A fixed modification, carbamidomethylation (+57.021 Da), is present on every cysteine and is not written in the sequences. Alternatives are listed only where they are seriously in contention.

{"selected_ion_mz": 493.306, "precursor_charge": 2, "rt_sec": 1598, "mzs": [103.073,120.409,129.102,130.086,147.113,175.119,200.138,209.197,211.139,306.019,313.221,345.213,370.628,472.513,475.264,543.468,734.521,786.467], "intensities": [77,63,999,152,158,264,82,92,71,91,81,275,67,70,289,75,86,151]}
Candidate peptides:
* AKLNITPTK (fair, 80%)
Measured neutral mass: 984.597 Da
Assignments:
147.113,y1
345.213,y3
786.467,y7
200.138,b2
313.221,b3
129.102,y1-H2O
130.086,y1-NH3

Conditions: Sample from Homo sapiens. Conditions of this sample: run type: fraction series; material: kidney cortex biopsy, pooled; fraction: gel slice 04. The proteins underwent trypsin digestion. MS used: Q Exactive HF.